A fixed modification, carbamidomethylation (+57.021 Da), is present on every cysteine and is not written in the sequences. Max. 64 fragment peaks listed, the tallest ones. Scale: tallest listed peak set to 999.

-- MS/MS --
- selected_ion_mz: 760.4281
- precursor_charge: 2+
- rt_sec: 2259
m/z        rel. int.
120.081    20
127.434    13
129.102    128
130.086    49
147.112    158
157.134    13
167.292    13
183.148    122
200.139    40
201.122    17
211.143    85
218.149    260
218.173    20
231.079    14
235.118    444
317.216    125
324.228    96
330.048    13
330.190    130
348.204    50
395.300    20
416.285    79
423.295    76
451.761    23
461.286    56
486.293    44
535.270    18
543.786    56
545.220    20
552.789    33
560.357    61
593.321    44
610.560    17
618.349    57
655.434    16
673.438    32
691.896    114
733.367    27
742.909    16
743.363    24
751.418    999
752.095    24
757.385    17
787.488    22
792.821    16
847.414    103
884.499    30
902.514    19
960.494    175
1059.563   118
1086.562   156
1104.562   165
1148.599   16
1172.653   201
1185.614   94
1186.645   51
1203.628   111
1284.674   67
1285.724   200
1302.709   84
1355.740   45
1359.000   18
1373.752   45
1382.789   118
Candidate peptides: {"HPILVLNDSDVVAK": 0.99}
Chemical formula: C68H114N18O21 | Precursor error: +0.7 ppm | Bond coverage: 12 of 13 | Organism: Caenorhabditis elegans | Observed mass: 1518.842 Da | Order taken from the database: S9-D10
Marked peaks: {"129.10": "y1-H2O+", "130.09": "y1-NH3+", "147.11": "y1+", "183.15": "int. PI-CO", "200.14": "y2-H2O+", "201.12": "y2-NH3+", "211.14": "int. PI", "218.15": "y2+", "235.12": "b2+", "317.22": "y3+", "324.23": "int. PIL", "330.19": "b3-H2O+", "348.20": "b3+", "416.29": "y4+", "423.30": "int. PILV", "451.76": "b8++", "461.29": "b4+", "543.79": "b10-H2O++", "552.79": "b10++", "560.36": "b5+", "593.32": "b11-H2O++", "618.35": "y6+", "655.43": "b6-H2O+", "673.44": "b6+", "691.90": "y13++", "733.37": "y7+", "751.42": "prec-H2O++", "787.49": "b7+", "847.41": "y8+", "884.50": "b8-H2O+", "902.51": "b8+", "960.49": "y9+", "1059.56": "y10+", "1086.56": "b10-H2O+", "1104.56": "b10+", "1172.65": "y11+", "1185.61": "b11-H2O+", "1203.63": "b11+", "1284.67": "b12-H2O+", "1285.72": "y12+", "1302.71": "b12+", "1355.74": "b13-H2O+", "1373.75": "b13+", "1382.79": "y13+"}

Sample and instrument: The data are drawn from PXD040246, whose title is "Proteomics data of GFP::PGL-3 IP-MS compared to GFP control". Sample: Caenorhabditis elegans. Conditions of this sample: material: embryos; treatment: heat stress (26 °C); extract: GFP-Trap immunoprecipitation. The protein sample was treated with trypsin for digestion. MS2 spectra: HCD, acquired on Orbitrap Exploris 480.